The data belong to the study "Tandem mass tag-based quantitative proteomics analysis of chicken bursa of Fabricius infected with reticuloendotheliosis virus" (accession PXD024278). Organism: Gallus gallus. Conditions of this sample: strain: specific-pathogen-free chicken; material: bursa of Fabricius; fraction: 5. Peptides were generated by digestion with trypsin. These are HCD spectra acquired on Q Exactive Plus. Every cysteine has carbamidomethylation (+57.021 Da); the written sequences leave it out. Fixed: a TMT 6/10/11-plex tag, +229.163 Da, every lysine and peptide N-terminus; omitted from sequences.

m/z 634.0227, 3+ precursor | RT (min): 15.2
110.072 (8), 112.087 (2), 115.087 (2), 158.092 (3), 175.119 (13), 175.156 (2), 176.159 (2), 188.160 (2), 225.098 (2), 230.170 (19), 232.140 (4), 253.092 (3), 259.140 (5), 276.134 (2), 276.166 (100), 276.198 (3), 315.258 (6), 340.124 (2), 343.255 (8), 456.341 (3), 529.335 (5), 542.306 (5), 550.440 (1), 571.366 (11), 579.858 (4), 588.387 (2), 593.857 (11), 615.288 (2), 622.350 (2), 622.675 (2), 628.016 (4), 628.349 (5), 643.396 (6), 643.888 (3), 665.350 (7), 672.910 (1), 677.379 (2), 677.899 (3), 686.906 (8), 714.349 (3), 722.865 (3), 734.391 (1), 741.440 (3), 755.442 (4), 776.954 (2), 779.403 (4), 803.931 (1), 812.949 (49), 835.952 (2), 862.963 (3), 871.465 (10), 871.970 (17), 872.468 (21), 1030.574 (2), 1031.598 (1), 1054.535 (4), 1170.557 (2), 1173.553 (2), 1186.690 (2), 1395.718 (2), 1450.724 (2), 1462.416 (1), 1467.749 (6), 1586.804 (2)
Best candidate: LIDKEEVSHDTR
Conf.: 0.99
PTMs: only the fixed ones
Calculated mass: 1899.0467 Da
Precursor mass error: -0.2 ppm
Backbone bonds with an ion: 10 of 11
Precursor neutral mass: 1899.046 Da
Peak labels:
y1	175.119
y2	276.166
y5	615.288
y6	714.349
y9++	665.350
y10++	722.865
y11++	779.403
b1	343.255
b2	456.341
b3	571.366
b5++	529.335
b6	1186.690
b6++	593.857
b7++	643.396
b8++	686.906
b9++	755.442
b10++	812.949
y1-NH3	158.092
y2-NH3	259.140
b8-H2O++	677.899
b10-H2O++	803.931
a1	315.258
parent-H2O+++	628.016
parent-NH3+++	628.349
internal-SH	225.098
internal-HD	253.092
internal-SHD	340.124
imm(H)	110.072
imm(R-NH3)	112.087
whole tag	230.170